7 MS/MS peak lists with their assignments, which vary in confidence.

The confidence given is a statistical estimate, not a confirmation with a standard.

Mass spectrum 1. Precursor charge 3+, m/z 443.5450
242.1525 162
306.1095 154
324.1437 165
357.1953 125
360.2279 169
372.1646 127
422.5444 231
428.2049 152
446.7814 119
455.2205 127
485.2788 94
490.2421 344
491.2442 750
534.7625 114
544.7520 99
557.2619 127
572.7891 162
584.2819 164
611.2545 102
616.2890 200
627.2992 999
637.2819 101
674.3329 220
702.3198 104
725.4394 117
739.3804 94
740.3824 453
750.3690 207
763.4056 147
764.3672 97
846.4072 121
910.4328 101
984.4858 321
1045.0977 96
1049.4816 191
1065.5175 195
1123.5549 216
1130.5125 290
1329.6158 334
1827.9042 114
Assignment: PTM[+15.9949]GWLHWER
Confidence: 0.98
Lower-ranked matches: -
Backbone bonds with an ion: 5 of 9
Specificity: one end was not made by the enzyme
Order taken from the database: M3-W5, W8-R10
Assignments:
242.1525 162 n/a
306.1095 154 internal TM[+15.9949]G
324.1437 165 n/a
357.1953 125 n/a
360.2279 169 n/a
372.1646 127 n/a
422.5444 231 n/a
428.2049 152 n/a
446.7814 119 n/a
455.2205 127 y6-NH3^2
485.2788 94 n/a
490.2421 344 y3
491.2442 750 n/a
534.7625 114 n/a
544.7520 99 n/a
557.2619 127 n/a
572.7891 162 n/a
584.2819 164 n/a
611.2545 102 n/a
616.2890 200 y9^2
627.2992 999 y4
637.2819 101 n/a
674.3329 220 a6
702.3198 104 b6
725.4394 117 n/a
739.3804 94 n/a
740.3824 453 y5
750.3690 207 n/a
763.4056 147 n/a
764.3672 97 n/a
846.4072 121 n/a
910.4328 101 n/a
984.4858 321 n/a
1045.0977 96 n/a
1049.4816 191 n/a
1065.5175 195 n/a
1123.5549 216 n/a
1130.5125 290 y8
1329.6158 334 n/a
1827.9042 114 n/a

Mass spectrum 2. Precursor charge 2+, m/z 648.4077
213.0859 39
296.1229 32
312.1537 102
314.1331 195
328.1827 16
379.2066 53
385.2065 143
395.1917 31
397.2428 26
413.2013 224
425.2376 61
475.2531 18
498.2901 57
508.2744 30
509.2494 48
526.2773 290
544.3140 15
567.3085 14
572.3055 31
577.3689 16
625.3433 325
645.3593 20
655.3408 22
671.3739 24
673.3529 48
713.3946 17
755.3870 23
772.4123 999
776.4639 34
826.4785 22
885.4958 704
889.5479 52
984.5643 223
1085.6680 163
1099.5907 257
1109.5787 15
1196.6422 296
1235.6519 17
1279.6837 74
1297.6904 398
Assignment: PIPVIQAFGILK
Confidence: 0.70
Lower-ranked matches: -
Assignments:
213.0859 39 n/a
296.1229 32 n/a
312.1537 102 n/a
314.1331 195 n/a
328.1827 16 n/a
379.2066 53 n/a
385.2065 143 n/a
395.1917 31 n/a
397.2428 26 n/a
413.2013 224 n/a
425.2376 61 n/a
475.2531 18 n/a
498.2901 57 n/a
508.2744 30 n/a
509.2494 48 n/a
526.2773 290 n/a
544.3140 15 n/a
567.3085 14 n/a
572.3055 31 n/a
577.3689 16 y5
625.3433 325 n/a
645.3593 20 n/a
655.3408 22 n/a
671.3739 24 n/a
673.3529 48 n/a
713.3946 17 n/a
755.3870 23 n/a
772.4123 999 n/a
776.4639 34 y7
826.4785 22 n/a
885.4958 704 n/a
889.5479 52 y8
984.5643 223 n/a
1085.6680 163 y10
1099.5907 257 n/a
1109.5787 15 n/a
1196.6422 296 n/a
1235.6519 17 n/a
1279.6837 74 n/a
1297.6904 398 n/a

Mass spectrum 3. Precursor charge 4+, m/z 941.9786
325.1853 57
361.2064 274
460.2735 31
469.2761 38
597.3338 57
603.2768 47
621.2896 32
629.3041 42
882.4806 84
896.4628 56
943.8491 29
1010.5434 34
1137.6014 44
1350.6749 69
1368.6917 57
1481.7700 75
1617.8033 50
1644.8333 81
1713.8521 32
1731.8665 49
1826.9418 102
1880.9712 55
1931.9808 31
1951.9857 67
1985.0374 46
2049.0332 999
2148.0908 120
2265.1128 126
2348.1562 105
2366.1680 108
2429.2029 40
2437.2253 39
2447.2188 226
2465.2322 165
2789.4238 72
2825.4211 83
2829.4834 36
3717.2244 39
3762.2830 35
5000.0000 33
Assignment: AAQVVQWVSFADSDIVPPASTWVFPTLGIM[+15.9949]HHNK
Confidence: 0.55
Lower-ranked matches: -
Assignments:
325.1853 57 n/a
361.2064 274 n/a
460.2735 31 n/a
469.2761 38 b5
597.3338 57 b6
603.2768 47 n/a
621.2896 32 n/a
629.3041 42 n/a
882.4806 84 b8
896.4628 56 n/a
943.8491 29 n/a
1010.5434 34 n/a
1137.6014 44 n/a
1350.6749 69 n/a
1368.6917 57 n/a
1481.7700 75 n/a
1617.8033 50 n/a
1644.8333 81 n/a
1713.8521 32 n/a
1731.8665 49 n/a
1826.9418 102 n/a
1880.9712 55 n/a
1931.9808 31 n/a
1951.9857 67 y17
1985.0374 46 y18-CH4SO
2049.0332 999 y18
2148.0908 120 y19
2265.1128 126 n/a
2348.1562 105 n/a
2366.1680 108 n/a
2429.2029 40 n/a
2437.2253 39 b23-H2O
2447.2188 226 n/a
2465.2322 165 n/a
2789.4238 72 n/a
2825.4211 83 n/a
2829.4834 36 n/a
3717.2244 39 n/a
3762.2830 35 n/a
5000.0000 33 n/a

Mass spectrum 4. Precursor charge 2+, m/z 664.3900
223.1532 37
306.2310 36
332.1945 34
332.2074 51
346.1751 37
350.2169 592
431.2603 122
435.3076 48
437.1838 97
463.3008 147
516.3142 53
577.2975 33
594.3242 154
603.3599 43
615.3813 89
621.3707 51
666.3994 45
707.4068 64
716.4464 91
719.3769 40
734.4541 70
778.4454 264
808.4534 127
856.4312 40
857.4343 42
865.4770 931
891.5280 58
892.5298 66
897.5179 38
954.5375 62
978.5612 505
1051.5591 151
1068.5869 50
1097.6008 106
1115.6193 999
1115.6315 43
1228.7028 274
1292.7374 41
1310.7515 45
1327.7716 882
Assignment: VLHIGTIYGNLK
Confidence: 0.99
Lower-ranked matches: -
Backbone bonds with an ion: 10 of 11
Specificity: one end was not made by the enzyme
Order taken from the database: L11-K12
Assignments:
223.1532 37 n/a
306.2310 36 n/a
332.1945 34 n/a
332.2074 51 b3-H2O
346.1751 37 n/a
350.2169 592 b3
431.2603 122 y4
435.3076 48 a4
437.1838 97 n/a
463.3008 147 b4
516.3142 53 n/a
577.2975 33 y5-NH3
594.3242 154 y5
603.3599 43 b6-H2O
615.3813 89 n/a
621.3707 51 b6
666.3994 45 n/a
707.4068 64 y6
716.4464 91 b7-H2O
719.3769 40 n/a
734.4541 70 b7
778.4454 264 n/a
808.4534 127 y7
856.4312 40 n/a
857.4343 42 n/a
865.4770 931 y8
891.5280 58 n/a
892.5298 66 n/a
897.5179 38 b8
954.5375 62 b9
978.5612 505 y9
1051.5591 151 b10-NH3
1068.5869 50 b10
1097.6008 106 y10-H2O
1115.6193 999 y10
1115.6315 43 n/a
1228.7028 274 y11
1292.7374 41 n/a
1310.7515 45 n/a
1327.7716 882 parent

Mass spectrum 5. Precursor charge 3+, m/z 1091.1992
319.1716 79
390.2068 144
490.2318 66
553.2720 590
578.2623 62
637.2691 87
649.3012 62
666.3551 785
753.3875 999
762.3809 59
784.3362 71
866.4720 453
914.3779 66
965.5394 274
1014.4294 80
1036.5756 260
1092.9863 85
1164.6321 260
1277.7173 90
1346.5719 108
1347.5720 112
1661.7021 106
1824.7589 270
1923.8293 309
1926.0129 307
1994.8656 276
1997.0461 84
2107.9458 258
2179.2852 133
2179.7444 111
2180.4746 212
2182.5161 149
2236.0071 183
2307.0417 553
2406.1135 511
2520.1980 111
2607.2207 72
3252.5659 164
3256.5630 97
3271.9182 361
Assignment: MTQIM[+31.9898]FEAFNTPAM[+15.9949]YVAIQAVLSLYASGR
Confidence: 0.65
Lower-ranked matches: M[+31.9898]TQIMFEAFNTPAM[+15.9949]YVAIQAVLSLYASGR [0.20]
The site of the modification is ambiguous.
Assignments (top candidate):
319.1716 79 y3
390.2068 144 y4
490.2318 66 n/a
553.2720 590 y5
578.2623 62 internal PAM[+15.9949]YV
637.2691 87 b5
649.3012 62 internal PAM[+15.9949]YVA
666.3551 785 y6
753.3875 999 y7
762.3809 59 n/a
784.3362 71 b6
866.4720 453 y8
914.3779 66 n/a
965.5394 274 y9
1014.4294 80 n/a
1036.5756 260 y10
1092.9863 85 n/a
1164.6321 260 y11
1277.7173 90 y12
1346.5719 108 b11
1347.5720 112 b11 M+1
1661.7021 106 b14
1824.7589 270 b15
1923.8293 309 b16
1926.0129 307 y18
1994.8656 276 b17
1997.0461 84 n/a
2107.9458 258 b18
2179.2852 133 n/a
2179.7444 111 n/a
2180.4746 212 n/a
2182.5161 149 n/a
2236.0071 183 b19
2307.0417 553 b20
2406.1135 511 b21
2520.1980 111 n/a
2607.2207 72 n/a
3252.5659 164 n/a
3256.5630 97 n/a
3271.9182 361 n/a

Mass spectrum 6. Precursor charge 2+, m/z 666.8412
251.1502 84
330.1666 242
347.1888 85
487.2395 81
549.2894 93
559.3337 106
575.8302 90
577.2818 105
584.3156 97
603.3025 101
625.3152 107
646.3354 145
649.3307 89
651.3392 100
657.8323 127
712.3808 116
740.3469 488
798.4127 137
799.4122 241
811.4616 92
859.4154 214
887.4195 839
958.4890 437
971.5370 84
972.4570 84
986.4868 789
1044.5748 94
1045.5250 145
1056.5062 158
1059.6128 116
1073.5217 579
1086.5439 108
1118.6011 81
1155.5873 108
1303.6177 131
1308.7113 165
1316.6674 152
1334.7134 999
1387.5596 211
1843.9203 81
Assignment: SRFWYFVSQL
Confidence: 0.99
Lower-ranked matches: -
Backbone bonds with an ion: 5 of 9
Specificity: one end was not made by the enzyme
Order taken from the database: S1-W4, Q9-L10
Assignments:
251.1502 84 n/a
330.1666 242 y3-NH3
347.1888 85 y3
487.2395 81 n/a
549.2894 93 a4
559.3337 106 n/a
575.8302 90 n/a
577.2818 105 b4
584.3156 97 n/a
603.3025 101 n/a
625.3152 107 n/a
646.3354 145 n/a
649.3307 89 n/a
651.3392 100 n/a
657.8323 127 parent-H2O^2
712.3808 116 n/a
740.3469 488 b5
798.4127 137 n/a
799.4122 241 n/a
811.4616 92 n/a
859.4154 214 n/a
887.4195 839 b6
958.4890 437 a7
971.5370 84 n/a
972.4570 84 n/a
986.4868 789 b7
1044.5748 94 n/a
1045.5250 145 a8
1056.5062 158 b8-NH3
1059.6128 116 n/a
1073.5217 579 b8
1086.5439 108 n/a
1118.6011 81 n/a
1155.5873 108 n/a
1303.6177 131 n/a
1308.7113 165 n/a
1316.6674 152 n/a
1334.7134 999 n/a
1387.5596 211 n/a
1843.9203 81 n/a

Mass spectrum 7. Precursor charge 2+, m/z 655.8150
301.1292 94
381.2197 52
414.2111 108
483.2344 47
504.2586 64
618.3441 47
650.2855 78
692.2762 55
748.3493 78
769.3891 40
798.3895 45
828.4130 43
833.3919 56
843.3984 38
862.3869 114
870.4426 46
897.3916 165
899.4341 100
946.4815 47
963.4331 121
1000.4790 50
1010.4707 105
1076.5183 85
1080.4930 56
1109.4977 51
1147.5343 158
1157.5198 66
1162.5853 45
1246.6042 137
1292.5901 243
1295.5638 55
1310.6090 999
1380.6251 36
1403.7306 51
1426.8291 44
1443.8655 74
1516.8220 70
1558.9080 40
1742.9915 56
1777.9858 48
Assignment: FSLTNGM[+15.9949]YPHK
Confidence: 0.90
Lower-ranked matches: -
Backbone bonds with an ion: 5 of 10
Specificity: one end was not made by the enzyme
Order taken from the database: F1-S2, G6-Y8, P9-K11
Assignments:
301.1292 94 n/a
381.2197 52 y3
414.2111 108 n/a
483.2344 47 n/a
504.2586 64 n/a
618.3441 47 n/a
650.2855 78 n/a
692.2762 55 n/a
748.3493 78 y6
769.3891 40 n/a
798.3895 45 y7-CH4SO
828.4130 43 n/a
833.3919 56 n/a
843.3984 38 n/a
862.3869 114 y7
870.4426 46 n/a
897.3916 165 n/a
899.4341 100 y8-CH4SO
946.4815 47 n/a
963.4331 121 y8
1000.4790 50 n/a
1010.4707 105 n/a
1076.5183 85 y9
1080.4930 56 n/a
1109.4977 51 n/a
1147.5343 158 n/a
1157.5198 66 n/a
1162.5853 45 n/a
1246.6042 137 n/a
1292.5901 243 n/a
1295.5638 55 n/a
1310.6090 999 n/a
1380.6251 36 n/a
1403.7306 51 n/a
1426.8291 44 n/a
1443.8655 74 n/a
1516.8220 70 n/a
1558.9080 40 n/a
1742.9915 56 n/a
1777.9858 48 n/a

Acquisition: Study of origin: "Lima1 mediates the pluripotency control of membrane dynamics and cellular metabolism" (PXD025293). Sample organism: Mus musculus. Proximity-biotinylated lysates (1 mg) digested with LysC/trypsin; biotinylated peptides enriched with anti-biotin antibody beads; C18 Stage tips; nanoElute C18 90 min gradient; timsTOF Pro positive mode PASEF. Digestion was done with trypsin. The instrument used was timsTOF Pro. The software merged each recognised isotope cluster into one peak at charge 1.